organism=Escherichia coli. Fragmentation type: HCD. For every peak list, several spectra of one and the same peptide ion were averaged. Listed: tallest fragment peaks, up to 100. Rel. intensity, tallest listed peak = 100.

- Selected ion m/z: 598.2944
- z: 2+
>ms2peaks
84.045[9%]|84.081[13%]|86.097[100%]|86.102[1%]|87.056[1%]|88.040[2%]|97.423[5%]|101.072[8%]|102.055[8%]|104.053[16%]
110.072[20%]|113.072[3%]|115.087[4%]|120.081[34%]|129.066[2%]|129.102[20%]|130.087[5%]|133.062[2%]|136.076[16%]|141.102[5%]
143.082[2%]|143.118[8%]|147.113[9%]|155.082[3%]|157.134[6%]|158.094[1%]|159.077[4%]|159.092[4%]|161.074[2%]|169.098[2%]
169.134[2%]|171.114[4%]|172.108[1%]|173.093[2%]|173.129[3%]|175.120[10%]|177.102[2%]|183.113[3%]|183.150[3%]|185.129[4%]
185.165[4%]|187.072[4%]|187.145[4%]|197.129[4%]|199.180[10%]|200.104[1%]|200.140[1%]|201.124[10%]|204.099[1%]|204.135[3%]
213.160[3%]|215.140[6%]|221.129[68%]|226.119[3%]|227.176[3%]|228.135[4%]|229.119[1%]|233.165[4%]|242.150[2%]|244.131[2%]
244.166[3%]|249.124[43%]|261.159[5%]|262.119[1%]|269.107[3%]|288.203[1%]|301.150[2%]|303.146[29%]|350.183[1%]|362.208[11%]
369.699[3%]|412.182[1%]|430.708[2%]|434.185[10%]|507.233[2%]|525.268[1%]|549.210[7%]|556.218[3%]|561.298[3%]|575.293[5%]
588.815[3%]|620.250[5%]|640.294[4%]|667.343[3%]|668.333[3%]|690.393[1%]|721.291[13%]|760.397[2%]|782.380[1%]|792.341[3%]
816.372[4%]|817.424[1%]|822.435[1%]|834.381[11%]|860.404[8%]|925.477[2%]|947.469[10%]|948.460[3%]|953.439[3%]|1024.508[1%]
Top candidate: TFLLTAN[Deamidated]MHF 99%
Order not shown by the fragments: T1-F2, H9-F10
Annotated peaks: 303.15 y2, 434.19 y3, 549.21 y4, 620.25 y5, 721.29 y6, 834.38 y7, 947.47 y8, 249.12 b2, 362.21 b3, 816.37 y7-H2O, 221.13 a2, 155.08 int. TA-H2O, 159.08 int. AN[Deamidated]-CO, 173.09 int. TA, 187.07 int. AN[Deamidated], 187.15 int. LT-CO, 197.13 int. LT-H2O, 199.18 int. LL-CO, 215.14 int. LT, 227.18 int. LL, 233.17 int. FL-CO, 261.16 int. FL, 269.11 int. MH, 86.10 immonium L/I, 104.05 immonium M, 110.07 immonium H, 120.08 immonium F, 948.46 y8 M+1